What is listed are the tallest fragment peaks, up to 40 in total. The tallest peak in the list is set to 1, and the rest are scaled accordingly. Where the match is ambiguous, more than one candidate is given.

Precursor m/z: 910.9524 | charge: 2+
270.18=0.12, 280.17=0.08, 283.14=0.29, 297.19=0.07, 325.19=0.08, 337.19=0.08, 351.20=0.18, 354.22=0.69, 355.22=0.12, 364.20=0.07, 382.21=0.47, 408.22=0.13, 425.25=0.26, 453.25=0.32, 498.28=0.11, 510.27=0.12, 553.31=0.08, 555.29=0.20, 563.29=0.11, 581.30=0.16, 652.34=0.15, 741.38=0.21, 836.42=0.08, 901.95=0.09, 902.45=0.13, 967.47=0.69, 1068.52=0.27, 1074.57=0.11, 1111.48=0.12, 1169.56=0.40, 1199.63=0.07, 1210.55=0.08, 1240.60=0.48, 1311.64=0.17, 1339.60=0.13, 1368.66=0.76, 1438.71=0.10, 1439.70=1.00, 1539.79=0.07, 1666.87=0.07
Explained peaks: b4 283.14; int PAGV 325.19; y3 351.20; b5-H2O 364.20; b5 382.21; a6 425.25; b6 453.25; b7 510.27; a8 553.31; y5 555.29; b8-H2O 563.29; b8 581.30; b9 652.34; y6 741.38; b11-H2O 836.42; precursor-H2O²⁺ 901.95; precursor-H2O²⁺ 13C 902.45; y8 967.47; y9 1068.52; y10 1169.56; y11 1240.60; y12 1311.64; y13 1368.66; y14 1439.70
Peptide matches:
* GPAGVAGAATTPEWGFGFK [firm, 99%]
PTMs: none
Monoisotopic mass: 1819.8893 Da
Cleavages seen: 11 of 18
Source protein: DAGKc domain-containing protein (MXAN_7193, Q1CWB7)
Location: 229-247
Organism: Myxococcus xanthus
Neutral mass: 1819.890 Da
Order not fixed by the main ion series: G1-G4, P12-E13, G15-F16, G17-K19

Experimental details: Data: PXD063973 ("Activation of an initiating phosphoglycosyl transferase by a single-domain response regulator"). Sampled organism(s): Myxococcus xanthus DK 1622. The sample: strain: DK1622 background; material: cells. The proteins had been digested by trypsin. Spectra were acquired by HCD fragmentation; the instrument was Orbitrap Exploris 480.